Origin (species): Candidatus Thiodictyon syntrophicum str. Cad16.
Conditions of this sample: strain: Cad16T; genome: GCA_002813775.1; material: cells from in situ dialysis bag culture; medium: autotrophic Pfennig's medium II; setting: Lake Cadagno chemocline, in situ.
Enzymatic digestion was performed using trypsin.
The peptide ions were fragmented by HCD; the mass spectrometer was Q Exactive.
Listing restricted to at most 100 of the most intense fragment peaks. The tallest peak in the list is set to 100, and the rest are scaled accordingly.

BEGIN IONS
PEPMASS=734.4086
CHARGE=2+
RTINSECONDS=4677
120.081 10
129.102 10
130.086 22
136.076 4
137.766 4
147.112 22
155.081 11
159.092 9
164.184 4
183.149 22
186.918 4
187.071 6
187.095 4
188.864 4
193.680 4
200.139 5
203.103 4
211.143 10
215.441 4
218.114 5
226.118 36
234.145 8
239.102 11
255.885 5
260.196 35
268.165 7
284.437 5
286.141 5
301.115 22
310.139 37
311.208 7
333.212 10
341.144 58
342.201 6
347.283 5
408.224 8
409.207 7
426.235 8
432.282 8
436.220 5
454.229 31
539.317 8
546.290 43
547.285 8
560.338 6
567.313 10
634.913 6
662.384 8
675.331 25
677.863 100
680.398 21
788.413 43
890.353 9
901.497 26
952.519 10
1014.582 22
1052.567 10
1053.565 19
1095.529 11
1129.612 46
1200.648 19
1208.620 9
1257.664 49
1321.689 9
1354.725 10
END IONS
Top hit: LPGADLLLEGNDIK [99%]
Mods: none | Precursor error: +3.1 ppm | Bonds covered: 11 of 13 | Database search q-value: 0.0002 | From protein: OmpA-like domain-containing protein (THSYN_24610, A0A2K8UEA5) | Residues: 372-385 | Protein's organism: Candidatus Thiodictyon | Neutral mass: 1466.803 Da | Order not shown by the fragments: G10-D12
Assigned peaks:
y(1)-H2O	129.10
y(1)-NH3	130.09
y(1)	147.11
int PG	155.08
a(2)	183.15
int AD	187.07
b(2)	211.14
int PGA	226.12
y(2)	260.20
b(3)	268.17
int EGN	301.12
int PGAD	341.14
int DLL	342.20
a(5)	426.24
b(5)-H2O	436.22
b(5)	454.23
a(6)	539.32
y(5)	546.29
b(6)	567.31
b(7)-H2O	662.38
y(6)	675.33
y(13)²⁺	677.86
b(7)	680.40
y(7)	788.41
y(8)	901.50
y(9)	1014.58
y(10)	1129.61
y(11)	1200.65
b(12)	1208.62
y(12)	1257.66
b(13)	1321.69
y(13)	1354.73